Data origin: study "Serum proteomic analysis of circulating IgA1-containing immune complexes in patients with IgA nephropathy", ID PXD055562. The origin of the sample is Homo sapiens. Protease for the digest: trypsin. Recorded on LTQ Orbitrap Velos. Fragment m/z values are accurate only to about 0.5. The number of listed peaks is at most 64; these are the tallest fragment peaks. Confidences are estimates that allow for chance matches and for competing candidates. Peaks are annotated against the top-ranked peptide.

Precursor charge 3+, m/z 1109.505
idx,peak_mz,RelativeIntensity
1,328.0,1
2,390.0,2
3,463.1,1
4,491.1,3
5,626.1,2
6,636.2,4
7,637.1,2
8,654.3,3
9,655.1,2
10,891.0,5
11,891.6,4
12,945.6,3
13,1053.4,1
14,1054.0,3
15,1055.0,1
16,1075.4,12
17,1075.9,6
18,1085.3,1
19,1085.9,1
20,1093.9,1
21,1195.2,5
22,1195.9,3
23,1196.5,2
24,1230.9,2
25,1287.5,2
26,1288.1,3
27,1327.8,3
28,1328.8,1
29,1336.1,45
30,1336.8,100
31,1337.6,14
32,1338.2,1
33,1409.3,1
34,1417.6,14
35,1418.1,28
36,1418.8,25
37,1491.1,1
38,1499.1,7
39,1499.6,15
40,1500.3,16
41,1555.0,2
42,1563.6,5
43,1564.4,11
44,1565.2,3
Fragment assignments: [(1195.9, "y21(2+)"), (1336.8, "y24(2+)"), (1418.8, "y25(2+)"), (1500.3, "y26(2+)"), (1564.4, "y27(2+)"), (1075.9, "y28(3+)"), (491.1, "b4"), (654.3, "b5"), (636.2, "b5-H2O")]
Proposed sequence: TPEYYPNAGLIMNYCRNPDAVAAPYCYTR
How sure: 0.90
Other possibilities: nothing close
Modifications: none | Molecular formula: C148H216N38O44S3 | Monoisotopic mass: 3325.4995 Da | Explained intensity: 46% | Protein's organism: Homo sapiens | Neutral mass: 3325.493 Da | Residues whose order the peaks leave open: P6-A8, G9-R29